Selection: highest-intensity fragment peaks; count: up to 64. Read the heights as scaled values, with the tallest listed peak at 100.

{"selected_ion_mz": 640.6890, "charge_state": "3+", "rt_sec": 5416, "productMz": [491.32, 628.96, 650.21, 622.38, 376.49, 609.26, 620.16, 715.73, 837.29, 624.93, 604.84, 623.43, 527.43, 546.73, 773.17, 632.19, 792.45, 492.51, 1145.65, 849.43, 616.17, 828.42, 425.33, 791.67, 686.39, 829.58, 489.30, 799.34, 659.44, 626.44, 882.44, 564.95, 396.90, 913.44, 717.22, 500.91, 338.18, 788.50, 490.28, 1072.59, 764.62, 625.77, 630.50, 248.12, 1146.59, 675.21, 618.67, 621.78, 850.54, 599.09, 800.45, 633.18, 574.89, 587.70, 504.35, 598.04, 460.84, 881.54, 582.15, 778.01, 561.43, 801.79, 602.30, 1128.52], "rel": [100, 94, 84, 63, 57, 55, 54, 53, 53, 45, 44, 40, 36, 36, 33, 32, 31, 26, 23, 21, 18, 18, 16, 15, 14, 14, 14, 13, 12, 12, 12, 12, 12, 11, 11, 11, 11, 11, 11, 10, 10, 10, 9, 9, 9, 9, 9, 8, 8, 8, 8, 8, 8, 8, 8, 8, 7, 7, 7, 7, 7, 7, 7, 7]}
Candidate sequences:
1. (tmt)-DIDILNSAGK(ac)MDK(tmt) - firm, 99%
Modifications: a TMT 6/10/11-plex tag on the N-terminus, acetylation on K10 and a TMT 6/10/11-plex tag on K13 | Chemical formula: C77[13C]8H144N18[15N]2O27S | Calculated monoisotopic mass: 1919.0440 Da | Precursor mass error: +0.6 ppm | Share of listed intensity explained: 41% | Bond coverage: 10 of 12 | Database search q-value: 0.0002 | Protein match: SWI/SNF-related matrix-associated actin-dependent regulator of chromatin subfamily A member 5 (SMARCA5, O60264) | Position in protein: 431-443 | Species: Homo sapiens
Peaks accounted for: 491.32 y2; 650.21 b10++; 622.38 y3; 715.73 b11++; 527.43 b8-H2O++; 773.17 b12++; 792.45 y4; 492.51 y2 M+1; 849.43 y5; 425.33 y5++; 686.39 b4; 799.34 b5; 564.95 b9++; 396.90 y4++; 913.44 b6; 500.91 b7++; 788.50 y12++; 850.54 y5 M+1; 800.45 b5 M+1; 504.35 y7++; 460.84 y6++; 561.43 y8++; 1128.52 b9

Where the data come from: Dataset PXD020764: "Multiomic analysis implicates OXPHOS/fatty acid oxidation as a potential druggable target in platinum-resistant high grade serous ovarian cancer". The specimen is from Homo sapiens. Conditions of this sample: material: cells; health: high grade serous ovarian cancer; extract: acetyl-lysine peptide enrichment (acetylome); multiplexed conditions: cell line pairs (platinum-sensitive and resistant), carboplatin 8 h, 24 h or vehicle, plus bridge channel. The proteins underwent trypsin digestion. Instrument: Orbitrap Fusion, CID. Fragments were measured at unit resolution, so match them within 0.5 m/z.